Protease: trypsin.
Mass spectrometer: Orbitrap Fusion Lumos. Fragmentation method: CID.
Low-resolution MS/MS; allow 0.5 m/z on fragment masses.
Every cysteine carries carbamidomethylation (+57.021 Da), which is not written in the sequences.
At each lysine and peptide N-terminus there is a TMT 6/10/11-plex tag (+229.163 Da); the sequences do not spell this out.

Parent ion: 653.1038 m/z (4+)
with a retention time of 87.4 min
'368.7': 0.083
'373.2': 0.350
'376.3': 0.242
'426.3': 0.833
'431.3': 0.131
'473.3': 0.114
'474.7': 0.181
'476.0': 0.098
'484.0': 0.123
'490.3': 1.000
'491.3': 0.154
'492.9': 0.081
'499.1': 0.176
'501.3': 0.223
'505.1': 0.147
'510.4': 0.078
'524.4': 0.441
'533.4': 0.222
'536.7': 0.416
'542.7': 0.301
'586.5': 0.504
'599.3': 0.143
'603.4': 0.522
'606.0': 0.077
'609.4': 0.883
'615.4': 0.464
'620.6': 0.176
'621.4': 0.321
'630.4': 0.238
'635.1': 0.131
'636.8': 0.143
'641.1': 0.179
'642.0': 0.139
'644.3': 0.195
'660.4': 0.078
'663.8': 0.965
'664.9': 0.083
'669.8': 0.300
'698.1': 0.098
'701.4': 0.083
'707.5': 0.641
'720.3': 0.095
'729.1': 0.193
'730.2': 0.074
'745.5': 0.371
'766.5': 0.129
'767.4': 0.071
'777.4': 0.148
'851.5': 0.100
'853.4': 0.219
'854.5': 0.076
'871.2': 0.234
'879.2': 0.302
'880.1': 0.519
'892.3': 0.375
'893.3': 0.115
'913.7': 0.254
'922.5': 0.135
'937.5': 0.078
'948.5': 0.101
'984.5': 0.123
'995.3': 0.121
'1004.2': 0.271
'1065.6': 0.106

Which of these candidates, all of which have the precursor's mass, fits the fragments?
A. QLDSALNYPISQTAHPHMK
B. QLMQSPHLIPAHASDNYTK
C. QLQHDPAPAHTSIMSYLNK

Choice C, QLQHDPAPAHTSIMSYLNK. Number of matched b and y ions: 6 for A, 6 for B and 28 for C.

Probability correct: 99%
Peak labels: {"y1": 376.3, "b5++": 426.3, "y2-NH3": 473.3, "y2": 490.3, "y2 isotope": 491.3, "b7++": 510.4, "b13+++": 542.7, "b14+++": 586.5, "b3": 599.3, "y3": 603.4, "b15+++": 615.4, "b17+++": 707.5, "y4": 766.5, "y4 isotope": 767.4, "b5": 851.5, "y5": 853.4, "y5 isotope": 854.5, "b14++": 879.2, "y14++": 880.1, "b15-H2O++": 913.7, "b15++": 922.5, "y15++": 937.5, "b6": 948.5, "y6": 984.5, "b16++": 1004.2}